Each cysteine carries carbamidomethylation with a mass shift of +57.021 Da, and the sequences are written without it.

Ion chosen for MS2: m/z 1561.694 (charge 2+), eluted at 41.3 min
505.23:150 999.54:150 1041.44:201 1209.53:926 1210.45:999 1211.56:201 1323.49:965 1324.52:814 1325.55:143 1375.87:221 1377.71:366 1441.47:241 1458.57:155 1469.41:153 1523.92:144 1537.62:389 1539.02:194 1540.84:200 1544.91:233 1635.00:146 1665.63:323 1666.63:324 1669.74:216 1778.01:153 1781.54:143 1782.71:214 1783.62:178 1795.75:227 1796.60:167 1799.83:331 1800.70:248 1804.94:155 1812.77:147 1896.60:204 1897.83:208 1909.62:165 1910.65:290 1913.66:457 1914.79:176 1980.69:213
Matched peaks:
1041.44  y8
1209.53  y10 +PA
1323.49  y11 +N
1795.75  y15
1909.62  y16 +N
1980.69  y17 +A
1375.87  y23^2
1458.57  b13
1799.83  b16 +DLL
1913.66  b17 +N
1441.47  b13-NH3
1669.74  b15-NH3
1782.71  b16-NH3
999.54  a9
1324.52  y11 isotope
1783.62  b16-NH3 isotope
1796.60  y15 isotope
1800.70  b16 isotope
1914.79  b17 isotope
Assignment: DVGTIQSYYDANMDLLNPACDFDLTDR
Match probability: 0.90
Molecular formula: C133H200N34O49S2 | Explained intensity: 54% | Bonds covered: 8 of 26 | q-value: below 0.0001 | Protein's organism: Eubacterium limosum | Measured neutral mass: 3121.373 Da

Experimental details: Sample: Eubacterium limosum. Sample details: strain: ATCC 8486; genome: CP019962.1; material: cells; treatment: gamma-butyrobetaine as growth substrate; dose: 50 mM; medium: defined anaerobic low salt medium. The digesting enzyme was trypsin. The spectra were recorded on Orbitrap Fusion. The fragment scans are low resolution (about ±0.5 m/z).